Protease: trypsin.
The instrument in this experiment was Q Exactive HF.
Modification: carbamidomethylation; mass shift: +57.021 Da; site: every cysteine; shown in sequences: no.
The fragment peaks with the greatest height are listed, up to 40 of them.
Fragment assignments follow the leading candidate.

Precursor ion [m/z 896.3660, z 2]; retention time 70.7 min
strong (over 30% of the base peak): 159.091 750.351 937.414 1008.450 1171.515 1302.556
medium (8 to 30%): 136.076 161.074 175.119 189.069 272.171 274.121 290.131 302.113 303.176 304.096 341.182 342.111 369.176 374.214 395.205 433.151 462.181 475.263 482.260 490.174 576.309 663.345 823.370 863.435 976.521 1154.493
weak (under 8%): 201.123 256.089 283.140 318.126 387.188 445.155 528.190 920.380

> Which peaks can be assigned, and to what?
175.119	y1 +R
303.176	y2 +Q
374.214	y3 +A
475.263	y4 +T
576.309	y5 +T
663.345	y6 +S
823.370	y7 +C
937.414	y8 +N
1008.450	y9 +A
1171.515	y10 +Y
1302.556	y11 +M
189.069	b2 +GM
304.096	b3 +D
490.174	b4 +W
920.380	y8-NH3
1154.493	y10-NH3
161.074	a2
462.181	a4
290.131	int. WM-CO
302.113	int. DW
318.126	int. WM
433.151	int. MDW
136.076	imm(Y)
159.091	imm(W)

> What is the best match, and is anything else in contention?
GMDWMYANCSTTAQR
Probability correct: 0.99

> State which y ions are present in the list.
y1, y2, y3, y4, y5, y6, y7, y8, y9, y10 and y11.